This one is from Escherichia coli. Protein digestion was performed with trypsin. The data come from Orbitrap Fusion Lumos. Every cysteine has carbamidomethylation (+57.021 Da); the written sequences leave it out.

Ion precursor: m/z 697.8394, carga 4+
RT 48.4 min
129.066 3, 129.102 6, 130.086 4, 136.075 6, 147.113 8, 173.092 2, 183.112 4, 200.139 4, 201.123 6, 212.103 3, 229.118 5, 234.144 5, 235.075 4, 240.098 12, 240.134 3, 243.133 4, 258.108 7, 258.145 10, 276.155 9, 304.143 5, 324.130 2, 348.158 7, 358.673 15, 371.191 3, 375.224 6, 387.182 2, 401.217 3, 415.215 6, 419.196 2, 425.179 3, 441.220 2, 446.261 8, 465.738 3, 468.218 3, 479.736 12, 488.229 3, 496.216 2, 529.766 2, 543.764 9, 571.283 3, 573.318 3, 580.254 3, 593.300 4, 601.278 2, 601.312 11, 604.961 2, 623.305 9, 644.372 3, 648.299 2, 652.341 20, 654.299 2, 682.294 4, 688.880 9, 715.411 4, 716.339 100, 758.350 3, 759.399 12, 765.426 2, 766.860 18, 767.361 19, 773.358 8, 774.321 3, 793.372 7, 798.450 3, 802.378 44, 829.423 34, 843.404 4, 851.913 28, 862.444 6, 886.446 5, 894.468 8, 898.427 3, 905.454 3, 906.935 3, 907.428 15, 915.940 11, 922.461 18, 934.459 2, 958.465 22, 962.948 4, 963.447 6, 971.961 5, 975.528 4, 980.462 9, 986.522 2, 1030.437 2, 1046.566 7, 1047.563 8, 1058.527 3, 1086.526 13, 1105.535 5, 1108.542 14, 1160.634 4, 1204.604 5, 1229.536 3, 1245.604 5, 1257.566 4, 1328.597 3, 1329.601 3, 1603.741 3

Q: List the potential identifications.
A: M[Oxidation]RPSLDIEQVATGEHWYGQQAVEK
Match confidence: confident
Could also be: n/a

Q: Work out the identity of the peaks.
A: 716.34 b6 | 802.38 y14 2+ | 829.42 b7 | 851.91 y15 2+ | 958.47 b8 | 652.34 b6-CH4SO | 767.36 y13 2+ isotope | 766.86 y13 2+ | 922.46 y8 | 907.43 y16-NH3 2+ | 358.67 b6 2+ | 1108.54 y9 | 1086.53 b9 | 479.74 b8 2+ | 240.10 int(EQ-H2O) | 759.40 y7 | 601.31 b5 | 915.94 y16 2+ | 258.15 y2-H2O | 276.16 y2 | 980.46 y17 2+ | 543.76 b9 2+ | 623.31 y10 2+ | 147.11 y1 | 894.47 b8-CH4SO | 446.26 y4 | 793.37 y14-H2O 2+ | 258.11 int(EQ) | 136.08 immonium Y | 415.22 b7 2+ | 375.22 y3 | 129.10 y1-H2O | 201.12 int(SL) | 1245.60 y10 | 304.14 b2 | 229.12 int(LD) | 130.09 y1-NH3 | 593.30 b10 2+ | 843.40 y15-NH3 2+ | 183.11 int(SL-H2O) | 243.13 int(IE) | 906.94 y16-H2O 2+ | 1603.74 y14 | 573.32 a5 | 488.23 b4 | 425.18 int(TGEH) | 371.19 int(IEQ) | 1058.53 a9 | 758.35 y13-NH3 2+ | 324.13 int(GEH) | 765.43 b7-CH4SO | 173.09 int(AT)

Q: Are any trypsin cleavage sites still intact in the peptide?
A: Count: 0.

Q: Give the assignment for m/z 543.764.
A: mz=543.764; ion=b9 2+; description=the first 9 residues (MRPSLDIEQ), charge 2+

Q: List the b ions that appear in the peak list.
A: b2, b4, b5, b6, b7, b8, b9 and b10.